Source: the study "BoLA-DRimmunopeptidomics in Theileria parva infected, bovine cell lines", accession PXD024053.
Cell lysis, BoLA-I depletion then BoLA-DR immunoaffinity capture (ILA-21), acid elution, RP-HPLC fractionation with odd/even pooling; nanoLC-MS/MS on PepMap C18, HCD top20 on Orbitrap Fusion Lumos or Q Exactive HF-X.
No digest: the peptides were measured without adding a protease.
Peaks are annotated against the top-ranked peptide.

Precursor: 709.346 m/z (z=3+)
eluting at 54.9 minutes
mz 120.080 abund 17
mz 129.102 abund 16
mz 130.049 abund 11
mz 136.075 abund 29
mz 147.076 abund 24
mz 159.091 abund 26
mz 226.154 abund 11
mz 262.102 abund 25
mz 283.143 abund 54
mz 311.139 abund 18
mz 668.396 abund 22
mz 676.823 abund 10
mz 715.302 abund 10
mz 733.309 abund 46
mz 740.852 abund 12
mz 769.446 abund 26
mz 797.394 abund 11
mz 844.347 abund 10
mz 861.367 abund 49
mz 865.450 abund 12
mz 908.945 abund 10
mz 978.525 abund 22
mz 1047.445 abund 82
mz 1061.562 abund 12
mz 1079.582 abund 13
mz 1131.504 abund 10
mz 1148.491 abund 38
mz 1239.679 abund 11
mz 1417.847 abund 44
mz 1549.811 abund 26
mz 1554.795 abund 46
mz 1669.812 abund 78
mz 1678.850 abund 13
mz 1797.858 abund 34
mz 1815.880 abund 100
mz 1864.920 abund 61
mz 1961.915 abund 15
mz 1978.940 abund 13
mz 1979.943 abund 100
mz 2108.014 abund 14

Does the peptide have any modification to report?
The answer is no.

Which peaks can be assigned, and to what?
1815.880 [y_15+]; 1979.943 [b_16+]; 1047.445 [y_8+]; 1864.920 [b_15+]; 283.143 [a_2+]; 861.367 [y_7+]; 733.309 [y_6+]; 1148.491 [y_9+]; 1797.858 [y_15-H2O+]; 136.075 [Imm-Y]; 1549.811 [b_12+]; 159.091 [Imm-W]; 262.102 [y_2+]; 147.076 [y_1+]; 668.396 [internal PKEISL]; 978.525 [b_8+]; 311.139 [b_2+]; 120.080 [Imm-F]; 1961.915 [b_16-H2O+]; 1978.940 [y_16+]; 1678.850 [b_13+]; 1079.582 [b_9+]; 865.450 [b_7+]; 1061.562 [b_9-H2O+]; 130.049 [y_1-NH3+]; 226.154 [internal PK]; 715.302 [y_6-H2O+]; 844.347 [y_7-NH3+]

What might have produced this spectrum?
- FYPKEISLTWQREGEDQ, 99%